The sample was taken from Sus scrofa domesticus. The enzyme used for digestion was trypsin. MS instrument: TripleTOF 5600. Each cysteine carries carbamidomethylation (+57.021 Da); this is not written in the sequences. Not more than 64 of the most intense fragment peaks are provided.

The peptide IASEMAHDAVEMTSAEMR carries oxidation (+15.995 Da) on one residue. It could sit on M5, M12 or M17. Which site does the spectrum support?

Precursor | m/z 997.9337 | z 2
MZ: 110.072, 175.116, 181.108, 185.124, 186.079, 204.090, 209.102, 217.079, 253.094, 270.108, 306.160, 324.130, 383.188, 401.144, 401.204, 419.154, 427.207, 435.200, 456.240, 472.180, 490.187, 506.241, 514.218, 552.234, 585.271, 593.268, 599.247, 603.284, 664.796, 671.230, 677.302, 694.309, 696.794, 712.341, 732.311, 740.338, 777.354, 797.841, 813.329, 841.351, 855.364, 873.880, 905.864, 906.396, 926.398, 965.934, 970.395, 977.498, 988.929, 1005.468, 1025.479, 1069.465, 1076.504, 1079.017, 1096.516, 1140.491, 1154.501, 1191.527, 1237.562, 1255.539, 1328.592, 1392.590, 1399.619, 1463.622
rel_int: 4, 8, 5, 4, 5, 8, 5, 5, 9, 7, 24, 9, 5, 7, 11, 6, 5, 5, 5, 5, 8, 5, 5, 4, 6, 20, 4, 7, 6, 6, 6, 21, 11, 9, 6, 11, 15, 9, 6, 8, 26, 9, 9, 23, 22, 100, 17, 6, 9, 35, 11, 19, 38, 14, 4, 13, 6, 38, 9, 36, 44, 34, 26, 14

Result: site M12, IASEMAHDAVEM[+15.9949]TSAEMR. A fit to y2 at 306.160, y5 at 593.268 and y6 at 694.309 is obtained with M12 and not with M17. The modification must be on M12, not on M5, to fit b8 at 855.364, y11 at 1255.539 and y12 at 1392.590.

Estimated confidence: almost certain, 99%
Explained peaks: y1 = 175.116; y2 = 306.160; y3 = 435.200; y4 = 506.241; y5 = 593.268; y6 = 694.309; y7 = 841.351; y8 = 970.395; y9 = 1069.465; y10 = 1140.491; y11 = 1255.539; y12 = 1392.590; y12²⁺ = 696.794; y13 = 1463.622; y13²⁺ = 732.311; y14²⁺ = 797.841; y16²⁺ = 905.864; b4 = 401.204; b6 = 603.284; b7 = 740.338; b8 = 855.364; b9 = 926.398; b10 = 1025.479; b11 = 1154.501; y6-NH3 = 677.302; y7-CH4SO = 777.354; y8-CH4SO = 906.396; y9-CH4SO = 1005.468; y10-CH4SO = 1076.504; y11-CH4SO = 1191.527; y12-CH4SO = 1328.592; y12-CH4SO²⁺ = 664.796; y13-CH4SO = 1399.619; b4-H2O = 383.188; b6-H2O = 585.271; a7 = 712.341; prec-CH4SO²⁺ = 965.934; prec-H2O²⁺ = 988.929; internal AH-CO = 181.108; internal AH = 209.102; internal SE = 217.079; internal HD = 253.094; internal AHD = 324.130; imm H = 110.072